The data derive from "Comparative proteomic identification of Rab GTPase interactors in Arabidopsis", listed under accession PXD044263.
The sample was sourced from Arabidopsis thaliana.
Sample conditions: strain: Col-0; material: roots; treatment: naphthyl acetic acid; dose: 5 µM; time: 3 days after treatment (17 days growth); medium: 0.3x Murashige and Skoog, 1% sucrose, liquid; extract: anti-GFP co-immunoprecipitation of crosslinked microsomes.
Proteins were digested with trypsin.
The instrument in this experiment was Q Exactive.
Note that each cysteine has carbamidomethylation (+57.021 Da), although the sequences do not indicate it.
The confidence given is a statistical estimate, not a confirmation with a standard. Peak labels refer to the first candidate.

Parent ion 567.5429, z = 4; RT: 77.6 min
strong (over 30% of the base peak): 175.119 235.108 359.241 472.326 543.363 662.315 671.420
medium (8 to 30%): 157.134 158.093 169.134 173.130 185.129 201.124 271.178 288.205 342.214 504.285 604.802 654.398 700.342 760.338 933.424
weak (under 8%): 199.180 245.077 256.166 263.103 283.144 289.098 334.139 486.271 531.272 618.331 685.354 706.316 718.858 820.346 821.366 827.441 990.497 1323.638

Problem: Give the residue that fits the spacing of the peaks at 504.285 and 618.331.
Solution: The match is asparagine (N): gap 114.046, residue mass 114.043.

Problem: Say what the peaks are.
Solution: 175.119 [y1], 288.205 [y2], 359.241 [y3], 472.326 [y4], 543.363 [y5], 671.420 [y6], 263.103 [b2], 504.285 [b4], 618.331 [b5], 990.497 [b8], 604.802 [b10(2+)], 1323.638 [b11], 662.315 [b11(2+)], 718.858 [b12(2+)], 158.093 [y1-NH3], 271.178 [y2-NH3], 342.214 [y3-NH3], 654.398 [y6-NH3], 486.271 [b4-H2O], 235.108 [a2], 157.134 [int AI-CO], 185.129 [int AI], 245.077 [int DE], 256.166 [int AIA], 289.098 [int CQ], 334.139 [int FAD]

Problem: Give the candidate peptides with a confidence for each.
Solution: DFKINKDEFADLCQAIALR
Conf.: very strong, 99%

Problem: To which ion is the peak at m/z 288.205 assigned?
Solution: m/z 288.205 = y2; the last 2 residues (LR), charge 1+.

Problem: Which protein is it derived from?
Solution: Two pore calcium channel protein 1 (TPC1, Q94KI8), residues 380 to 398; it is shared, with other genes numbering 3.

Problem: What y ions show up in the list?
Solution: y1, y2, y3, y4, y5 and y6.